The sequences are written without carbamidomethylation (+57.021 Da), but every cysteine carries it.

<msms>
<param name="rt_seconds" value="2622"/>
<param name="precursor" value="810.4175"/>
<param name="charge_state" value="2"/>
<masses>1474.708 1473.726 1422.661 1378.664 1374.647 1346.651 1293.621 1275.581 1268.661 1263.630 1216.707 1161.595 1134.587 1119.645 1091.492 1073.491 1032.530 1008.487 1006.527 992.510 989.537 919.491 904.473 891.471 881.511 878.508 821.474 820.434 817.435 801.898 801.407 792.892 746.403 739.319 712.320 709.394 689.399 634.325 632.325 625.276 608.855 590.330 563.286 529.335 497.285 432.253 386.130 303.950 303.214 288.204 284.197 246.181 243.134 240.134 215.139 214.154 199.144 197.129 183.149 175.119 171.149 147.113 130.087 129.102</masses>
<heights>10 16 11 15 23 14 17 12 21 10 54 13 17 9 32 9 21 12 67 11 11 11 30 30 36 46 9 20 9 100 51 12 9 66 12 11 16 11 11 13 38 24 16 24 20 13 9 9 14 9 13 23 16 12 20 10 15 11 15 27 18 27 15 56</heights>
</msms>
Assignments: {"y1 +R": 175.119, "y2 +K": 303.214, "y3 +E": 432.253, "y7": 878.508, "y9 +IQ": 1119.645, "y10 +P": 1216.707, "y10++": 608.855, "y13++ +GGS": 709.394, "y8-NH3": 989.537, "b5-H2O": 386.130, "parent-H2O++": 801.407, "parent-NH3++": 801.898}
Peptide: SDGGSPIQGYIIEKR - 90%
Mods: none | Chemical formula: C70H114N20O24 | Monoisotopic mass: 1618.8315 Da | Precursor error: -6.8 ppm | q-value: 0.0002 | Protein match: Titin (Ttn, A2ASS6) | Protein positions: 17109-17123 | Species: Mus musculus | Measured neutral mass: 1618.820 Da | Order not fixed by the main ion series: S1-D2, G3-S5, I7-Q8, G9-I12
Probable second peptide in the scan: QLDEKDAMVSQLSR, 2+, precursor 810.41. Ions: y7 820.434, y8 891.471, y10 1134.587, y11 1263.630, y12 1378.664

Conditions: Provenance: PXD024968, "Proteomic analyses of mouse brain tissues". The material is from Mus musculus. The proteins had been digested by trypsin. Fragmentation: HCD; instrument: Q Exactive HF.